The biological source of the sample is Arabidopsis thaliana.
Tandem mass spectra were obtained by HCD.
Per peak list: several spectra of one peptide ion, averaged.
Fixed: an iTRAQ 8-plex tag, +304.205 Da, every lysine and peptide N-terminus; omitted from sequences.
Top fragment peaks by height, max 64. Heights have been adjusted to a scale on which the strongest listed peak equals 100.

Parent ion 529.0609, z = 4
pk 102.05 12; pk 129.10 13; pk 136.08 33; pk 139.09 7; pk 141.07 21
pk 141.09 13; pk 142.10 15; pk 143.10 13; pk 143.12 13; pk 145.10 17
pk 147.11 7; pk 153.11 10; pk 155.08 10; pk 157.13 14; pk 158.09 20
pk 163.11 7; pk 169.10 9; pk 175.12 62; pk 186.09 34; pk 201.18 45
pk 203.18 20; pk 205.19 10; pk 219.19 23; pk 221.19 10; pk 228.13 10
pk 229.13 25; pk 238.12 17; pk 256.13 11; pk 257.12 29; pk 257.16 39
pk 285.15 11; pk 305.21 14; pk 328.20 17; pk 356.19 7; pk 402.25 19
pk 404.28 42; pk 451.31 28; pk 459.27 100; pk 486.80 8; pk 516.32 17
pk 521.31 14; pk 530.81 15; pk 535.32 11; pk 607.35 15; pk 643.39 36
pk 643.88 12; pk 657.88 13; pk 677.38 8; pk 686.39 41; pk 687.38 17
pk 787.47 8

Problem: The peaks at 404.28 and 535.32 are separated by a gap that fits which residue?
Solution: The residue mass of methionine (M) is 131.04, which matches the gap of 131.04.

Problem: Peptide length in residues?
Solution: Number of residues: 19.

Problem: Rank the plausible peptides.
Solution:
  VMLRPASPGTGVIAGGAVR | 99%

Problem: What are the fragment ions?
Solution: y5 459.27, y1 175.12, b1 404.28, b11²⁺ 686.39, y2-NH3 257.16, y7 643.39, AGG internal 186.09, AGGA internal 257.12, y1-NH3 158.09, y4 402.25, y3-NH3 328.20, PAS-H2O internal 238.12, b9²⁺ 607.35, whole tag 305.21, b7-H2O²⁺ 521.31, b10²⁺ 657.88, PAS internal 256.13, GGAV internal 285.15, b2 535.32, PG internal 155.08, GAV internal 228.13, PA internal 169.10, b6²⁺ 486.80, b4-NH3 787.47, b11-H2O²⁺ 677.38